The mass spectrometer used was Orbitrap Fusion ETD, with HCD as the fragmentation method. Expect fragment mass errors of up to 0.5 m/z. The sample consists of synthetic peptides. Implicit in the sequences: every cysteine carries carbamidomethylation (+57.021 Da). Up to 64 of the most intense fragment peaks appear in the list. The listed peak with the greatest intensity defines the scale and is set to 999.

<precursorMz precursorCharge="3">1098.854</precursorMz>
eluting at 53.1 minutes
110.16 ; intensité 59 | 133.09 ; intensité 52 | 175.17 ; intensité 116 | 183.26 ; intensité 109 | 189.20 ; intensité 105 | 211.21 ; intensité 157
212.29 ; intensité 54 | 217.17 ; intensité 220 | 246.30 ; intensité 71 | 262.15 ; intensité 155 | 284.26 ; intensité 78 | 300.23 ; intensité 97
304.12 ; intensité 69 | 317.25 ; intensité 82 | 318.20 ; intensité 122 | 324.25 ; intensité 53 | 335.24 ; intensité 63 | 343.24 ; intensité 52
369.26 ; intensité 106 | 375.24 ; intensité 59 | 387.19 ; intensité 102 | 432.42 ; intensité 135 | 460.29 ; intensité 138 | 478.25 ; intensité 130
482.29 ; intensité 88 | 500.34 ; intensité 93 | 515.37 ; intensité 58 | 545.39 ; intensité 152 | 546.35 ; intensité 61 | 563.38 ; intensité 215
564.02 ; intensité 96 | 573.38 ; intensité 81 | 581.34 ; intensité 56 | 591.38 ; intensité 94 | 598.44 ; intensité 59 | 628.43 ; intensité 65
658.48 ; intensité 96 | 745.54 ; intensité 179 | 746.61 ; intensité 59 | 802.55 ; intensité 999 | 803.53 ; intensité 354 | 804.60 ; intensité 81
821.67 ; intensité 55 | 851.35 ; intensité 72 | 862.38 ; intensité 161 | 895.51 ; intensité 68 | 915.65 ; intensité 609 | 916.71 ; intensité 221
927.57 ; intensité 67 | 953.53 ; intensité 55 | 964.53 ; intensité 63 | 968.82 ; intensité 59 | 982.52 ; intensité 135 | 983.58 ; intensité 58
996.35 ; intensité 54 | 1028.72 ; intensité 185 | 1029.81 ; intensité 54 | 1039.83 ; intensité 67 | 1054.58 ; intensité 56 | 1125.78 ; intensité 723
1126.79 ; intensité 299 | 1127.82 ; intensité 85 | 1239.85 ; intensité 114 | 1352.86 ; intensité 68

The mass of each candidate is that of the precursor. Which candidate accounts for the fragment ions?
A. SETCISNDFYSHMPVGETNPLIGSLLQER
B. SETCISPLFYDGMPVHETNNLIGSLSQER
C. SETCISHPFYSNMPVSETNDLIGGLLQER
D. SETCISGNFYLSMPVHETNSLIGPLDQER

Candidate A.

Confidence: 0.99
Fragment assignments: {"175.17": "y1", "304.12": "y2", "432.42": "y3", "545.39": "y4", "658.48": "y5", "745.54": "y6", "802.55": "y7", "915.65": "y8", "1028.72": "y9", "1125.78": "y10", "1239.85": "y11", "862.38": "y16++", "927.57": "y17++", "996.35": "y18++", "1039.83": "y19++", "1352.86": "y24++", "217.17": "b2", "318.20": "b3", "478.25": "b4", "591.38": "b5", "1054.58": "b9", "300.23": "b3-H2O", "460.29": "b4-H2O", "573.38": "b5-H2O", "189.20": "a2", "563.38": "a5 or y10++", "110.16": "H immonium", "546.35": "y4 isotope", "746.61": "y6 isotope", "803.53": "y7 isotope", "916.71": "y8 isotope", "1029.81": "y9 isotope", "1126.79": "y10 isotope"}